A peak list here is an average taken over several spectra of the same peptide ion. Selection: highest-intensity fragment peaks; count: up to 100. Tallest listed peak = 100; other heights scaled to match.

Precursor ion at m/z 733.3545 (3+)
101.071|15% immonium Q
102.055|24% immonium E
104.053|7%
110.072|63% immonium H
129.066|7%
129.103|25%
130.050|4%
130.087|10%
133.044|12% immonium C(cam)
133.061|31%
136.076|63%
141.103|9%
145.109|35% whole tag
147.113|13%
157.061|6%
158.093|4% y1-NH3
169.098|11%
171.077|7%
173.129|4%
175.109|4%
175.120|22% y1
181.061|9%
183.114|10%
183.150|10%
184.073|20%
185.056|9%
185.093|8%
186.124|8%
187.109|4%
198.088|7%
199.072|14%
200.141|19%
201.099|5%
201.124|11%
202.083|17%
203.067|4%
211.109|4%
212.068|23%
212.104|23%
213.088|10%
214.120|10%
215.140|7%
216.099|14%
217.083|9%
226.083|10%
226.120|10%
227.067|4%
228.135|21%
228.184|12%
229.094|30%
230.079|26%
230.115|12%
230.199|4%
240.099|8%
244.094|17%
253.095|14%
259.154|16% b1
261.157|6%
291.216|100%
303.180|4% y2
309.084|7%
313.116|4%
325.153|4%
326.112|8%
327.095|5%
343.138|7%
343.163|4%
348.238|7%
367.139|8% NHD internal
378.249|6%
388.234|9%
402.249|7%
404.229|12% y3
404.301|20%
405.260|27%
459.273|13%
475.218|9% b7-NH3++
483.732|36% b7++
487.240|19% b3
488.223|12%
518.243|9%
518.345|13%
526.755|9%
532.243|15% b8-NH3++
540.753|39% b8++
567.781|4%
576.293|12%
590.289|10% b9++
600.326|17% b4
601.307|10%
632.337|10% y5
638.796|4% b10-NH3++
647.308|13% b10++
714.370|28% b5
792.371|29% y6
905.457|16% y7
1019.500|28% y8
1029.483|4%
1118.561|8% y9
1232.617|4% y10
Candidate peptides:
1. [iTRAQ4plex]-NNNINHDNVNIC[Carbamidomethyl]VETQR, confident, 99%
Cleavages seen: 13 of 16
Residues whose order the peaks leave open: H6-D7, V13-E14

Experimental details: This one is from Plasmodium falciparum. MS/MS fragmentation: HCD.